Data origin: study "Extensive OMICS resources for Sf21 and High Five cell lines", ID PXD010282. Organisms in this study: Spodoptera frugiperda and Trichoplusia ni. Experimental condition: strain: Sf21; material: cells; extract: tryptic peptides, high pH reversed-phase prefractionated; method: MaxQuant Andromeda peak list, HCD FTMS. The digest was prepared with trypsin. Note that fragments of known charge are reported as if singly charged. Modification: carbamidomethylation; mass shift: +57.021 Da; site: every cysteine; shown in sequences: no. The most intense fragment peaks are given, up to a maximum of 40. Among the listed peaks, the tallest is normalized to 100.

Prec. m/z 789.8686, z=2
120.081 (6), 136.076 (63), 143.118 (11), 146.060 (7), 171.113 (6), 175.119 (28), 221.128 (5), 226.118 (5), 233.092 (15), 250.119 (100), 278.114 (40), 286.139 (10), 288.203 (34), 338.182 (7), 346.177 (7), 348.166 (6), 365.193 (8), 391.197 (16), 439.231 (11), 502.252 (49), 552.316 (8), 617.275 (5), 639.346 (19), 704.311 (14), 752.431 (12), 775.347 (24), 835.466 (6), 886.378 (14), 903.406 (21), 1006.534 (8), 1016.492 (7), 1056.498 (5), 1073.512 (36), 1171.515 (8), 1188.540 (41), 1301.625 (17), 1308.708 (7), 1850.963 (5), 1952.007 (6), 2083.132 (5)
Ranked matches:
  NYIDGLQASDHW[Trp->Kynurenin]R | 90%
Mass error: +0.2 ppm
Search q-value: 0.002
Assignments: 175.119 -> y1 | 365.193 -> y2 | 502.252 -> y3 | 617.275 -> y4 | 704.311 -> y5 | 775.347 -> y6 | 903.406 -> y7 | 1016.492 -> y8 | 1073.512 -> y9 | 1188.540 -> y10 | 1301.625 -> y11 | 278.114 -> b2 | 391.197 -> b3 | 348.166 -> y2-17 | 886.378 -> y7-17 | 1171.515 -> y10-17 | 250.119 -> a2 | 143.118 -> internal GL-28 | 171.113 -> internal GL | 286.139 -> internal IDG | 136.076 -> imm(Y)